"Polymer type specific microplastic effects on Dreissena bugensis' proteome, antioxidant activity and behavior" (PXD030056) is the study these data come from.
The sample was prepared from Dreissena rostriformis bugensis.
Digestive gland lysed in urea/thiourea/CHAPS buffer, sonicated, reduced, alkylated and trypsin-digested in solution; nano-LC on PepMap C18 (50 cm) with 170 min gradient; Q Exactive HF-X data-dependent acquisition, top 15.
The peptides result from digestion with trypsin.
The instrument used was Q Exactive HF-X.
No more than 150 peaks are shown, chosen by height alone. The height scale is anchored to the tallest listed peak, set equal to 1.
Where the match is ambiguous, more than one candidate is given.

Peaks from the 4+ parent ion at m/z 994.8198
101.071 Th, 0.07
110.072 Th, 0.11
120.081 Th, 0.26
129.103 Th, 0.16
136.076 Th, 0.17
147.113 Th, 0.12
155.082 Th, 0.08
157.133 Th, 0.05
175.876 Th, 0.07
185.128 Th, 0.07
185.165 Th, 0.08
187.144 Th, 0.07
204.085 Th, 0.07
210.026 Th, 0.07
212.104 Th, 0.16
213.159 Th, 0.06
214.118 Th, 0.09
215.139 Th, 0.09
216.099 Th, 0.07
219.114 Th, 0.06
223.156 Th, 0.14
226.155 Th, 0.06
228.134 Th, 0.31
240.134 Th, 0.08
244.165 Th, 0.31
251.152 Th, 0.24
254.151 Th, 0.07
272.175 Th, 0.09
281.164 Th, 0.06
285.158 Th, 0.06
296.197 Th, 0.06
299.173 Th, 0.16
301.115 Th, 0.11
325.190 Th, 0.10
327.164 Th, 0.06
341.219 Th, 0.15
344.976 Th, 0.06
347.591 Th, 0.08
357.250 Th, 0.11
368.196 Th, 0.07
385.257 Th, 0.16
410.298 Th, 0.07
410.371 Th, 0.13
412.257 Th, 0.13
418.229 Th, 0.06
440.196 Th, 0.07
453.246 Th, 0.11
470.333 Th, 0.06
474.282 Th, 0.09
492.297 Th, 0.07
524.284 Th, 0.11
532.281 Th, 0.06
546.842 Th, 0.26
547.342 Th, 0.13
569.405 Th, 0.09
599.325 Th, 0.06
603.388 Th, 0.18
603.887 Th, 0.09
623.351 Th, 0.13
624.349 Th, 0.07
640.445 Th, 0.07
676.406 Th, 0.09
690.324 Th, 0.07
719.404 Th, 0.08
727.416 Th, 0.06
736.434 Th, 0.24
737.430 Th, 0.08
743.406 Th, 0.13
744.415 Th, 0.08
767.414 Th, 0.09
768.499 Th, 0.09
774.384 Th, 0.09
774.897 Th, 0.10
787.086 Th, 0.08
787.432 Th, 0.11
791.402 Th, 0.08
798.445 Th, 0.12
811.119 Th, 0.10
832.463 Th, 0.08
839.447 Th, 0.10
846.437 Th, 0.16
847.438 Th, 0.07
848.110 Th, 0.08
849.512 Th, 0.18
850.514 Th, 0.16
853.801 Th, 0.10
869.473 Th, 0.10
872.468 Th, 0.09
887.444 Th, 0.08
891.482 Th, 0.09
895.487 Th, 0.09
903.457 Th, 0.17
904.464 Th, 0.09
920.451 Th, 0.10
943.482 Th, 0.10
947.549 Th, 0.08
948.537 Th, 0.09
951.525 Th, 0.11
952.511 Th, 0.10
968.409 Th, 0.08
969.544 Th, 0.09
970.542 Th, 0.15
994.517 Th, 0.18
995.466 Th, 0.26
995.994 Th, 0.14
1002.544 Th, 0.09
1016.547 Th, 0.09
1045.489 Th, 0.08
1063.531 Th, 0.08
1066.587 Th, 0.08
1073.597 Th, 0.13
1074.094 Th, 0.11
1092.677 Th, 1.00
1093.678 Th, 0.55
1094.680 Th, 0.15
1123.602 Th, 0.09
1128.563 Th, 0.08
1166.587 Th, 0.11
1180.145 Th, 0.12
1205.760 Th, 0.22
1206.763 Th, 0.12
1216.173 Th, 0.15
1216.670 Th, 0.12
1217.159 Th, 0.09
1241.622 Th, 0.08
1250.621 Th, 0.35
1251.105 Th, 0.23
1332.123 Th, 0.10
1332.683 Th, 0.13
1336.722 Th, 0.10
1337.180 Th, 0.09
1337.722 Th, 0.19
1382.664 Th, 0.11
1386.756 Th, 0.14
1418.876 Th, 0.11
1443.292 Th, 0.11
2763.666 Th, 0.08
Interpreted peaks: Imm-Q (101.071); Imm-H (110.072); y1-H2O (129.103); y1 (147.113); int(GGV) (214.118); a2 (223.156); y2-H2O (226.155); y2 (244.165); b2 (251.152); int(QAV) (299.173); int(LPN) (325.190); y3 (357.250); int(IQAV) (412.257); int(PNIQ) (453.246); y4 (470.333); b4-H2O (474.282); b4 (492.297); int(PNIQA) (524.284); y10 2+ (546.842); y10 2+ isotope (547.342); y5 (569.405); y11 2+ (603.388); y11 2+ isotope (603.887); int(PNIQAV) (623.351); int(PNIQAV) isotope (624.349); y6 (640.445); b6 (676.406); y7 (768.499); b13 2+ (774.384); b24 3+ (872.468); b25 3+ (891.482); b16 2+ (951.525); y10 (1092.677); y10 isotope (1093.678); y10 2nd isotope (1094.680); b20 2+ (1123.602); b21 2+ (1180.145); y11 (1205.760); y11 isotope (1206.763); b25 2+ (1336.722); y14 (1418.876)
Best match: HLQLAIRNDEELDKLLSGVTIAQGGVLPNIQAVLLPK
How sure: 99%
Modified residues: none | Formula: C178H303N49O53 | Monoisotopic mass: 3975.2521 Da | Backbone bonds with an ion: 19 of 36 | Observed mass: 3975.250 Da | Order taken from the database: H1-L2, Q3-L4, A5-I6, R7-D13, K14-L16, S17-T20, A22-Q23, P28-I30